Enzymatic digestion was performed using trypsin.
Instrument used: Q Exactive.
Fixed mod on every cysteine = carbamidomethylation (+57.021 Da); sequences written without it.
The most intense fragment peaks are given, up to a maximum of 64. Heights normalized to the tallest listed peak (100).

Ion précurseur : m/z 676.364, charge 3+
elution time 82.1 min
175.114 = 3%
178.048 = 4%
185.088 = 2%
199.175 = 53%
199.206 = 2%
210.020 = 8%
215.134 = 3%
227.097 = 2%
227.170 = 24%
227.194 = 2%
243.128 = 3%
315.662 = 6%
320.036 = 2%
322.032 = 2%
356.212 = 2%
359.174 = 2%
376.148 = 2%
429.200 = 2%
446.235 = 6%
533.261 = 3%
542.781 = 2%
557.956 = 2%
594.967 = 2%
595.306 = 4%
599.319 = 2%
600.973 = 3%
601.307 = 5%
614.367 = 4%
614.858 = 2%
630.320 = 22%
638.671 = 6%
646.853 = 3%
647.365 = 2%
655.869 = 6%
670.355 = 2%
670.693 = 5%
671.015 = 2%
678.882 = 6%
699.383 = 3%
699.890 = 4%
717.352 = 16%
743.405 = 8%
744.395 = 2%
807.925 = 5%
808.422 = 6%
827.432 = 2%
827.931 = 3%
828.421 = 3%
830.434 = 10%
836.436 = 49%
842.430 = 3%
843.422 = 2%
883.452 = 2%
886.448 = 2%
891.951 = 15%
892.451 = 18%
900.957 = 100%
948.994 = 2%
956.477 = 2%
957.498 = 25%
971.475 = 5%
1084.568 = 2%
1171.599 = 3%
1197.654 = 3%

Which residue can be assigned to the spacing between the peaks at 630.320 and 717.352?
Difference 87.032, in line with serine (S) (residue mass 87.032).

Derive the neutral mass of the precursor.
A neutral mass of 2026.070 Da follows from (m/z − 1.00728) × 3.

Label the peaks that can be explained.
y4 = 446.24, y5 +S = 533.26, y6 +P = 630.32, y6²⁺ = 315.66, y7 +S = 717.35, y8 +L = 830.43, y11²⁺ +RLK = 614.37, y12²⁺ +E = 678.88, y13²⁺ +E = 743.41, y14²⁺ +E = 807.93, y15²⁺ +G = 836.44, y15³⁺ = 557.96, y16²⁺ +E = 900.96, y16³⁺ = 600.97, y17²⁺ +L = 957.50, y17³⁺ = 638.67, b10 = 1197.65, b11²⁺ +L = 655.87, b12²⁺ +S = 699.38, y15-H2O²⁺ = 827.43, y16-H2O²⁺ = 891.95, y16-NH3²⁺ = 892.45, y17-NH3²⁺ = 948.99, p-H2O³⁺ = 670.36, p-NH3³⁺ = 670.69, internal LEGE = 429.20, y16³⁺ isotope = 601.31, b12²⁺ isotope = 699.89, y14²⁺ isotope = 808.42, y15-H2O²⁺ isotope = 827.93

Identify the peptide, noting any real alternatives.
1. LLEGEEERLKLSPSPSSR - 99%